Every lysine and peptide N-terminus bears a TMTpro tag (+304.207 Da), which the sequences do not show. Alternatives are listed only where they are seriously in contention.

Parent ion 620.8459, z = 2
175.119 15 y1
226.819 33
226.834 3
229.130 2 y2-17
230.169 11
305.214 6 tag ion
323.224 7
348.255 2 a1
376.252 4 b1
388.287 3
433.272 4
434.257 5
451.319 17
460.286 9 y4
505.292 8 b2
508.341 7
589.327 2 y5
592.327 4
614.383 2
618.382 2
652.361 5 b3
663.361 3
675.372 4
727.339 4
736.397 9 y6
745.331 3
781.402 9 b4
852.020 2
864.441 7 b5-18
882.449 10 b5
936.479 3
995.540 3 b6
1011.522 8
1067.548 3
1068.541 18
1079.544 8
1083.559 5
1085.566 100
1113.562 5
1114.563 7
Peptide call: AEFETLAR (confidence 99%)
Modifications: only the fixed ones; Elemental formula: C49[13C]7H90N12[15N]2O17; Calculated monoisotopic mass: 1239.6784 Da; Share of listed intensity explained: 25%; Backbone bonds with an ion: 7 of 7; Protein's organism: Bdellovibrio bacteriovorus; Measured neutral mass: 1239.677 Da; Order not shown by the fragments: none

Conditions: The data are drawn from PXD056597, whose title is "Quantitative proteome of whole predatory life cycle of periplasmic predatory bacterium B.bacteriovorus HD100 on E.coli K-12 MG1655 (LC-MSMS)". Organism: Bdellovibrio bacteriovorus HD100. Conditions of this sample: strain: HD100 and K-12 MG1655; material: cell pellet; genotype: wild type; medium: Ca/HEPES buffer. The sample was digested using trypsin. Spectra were acquired on Orbitrap Fusion Lumos.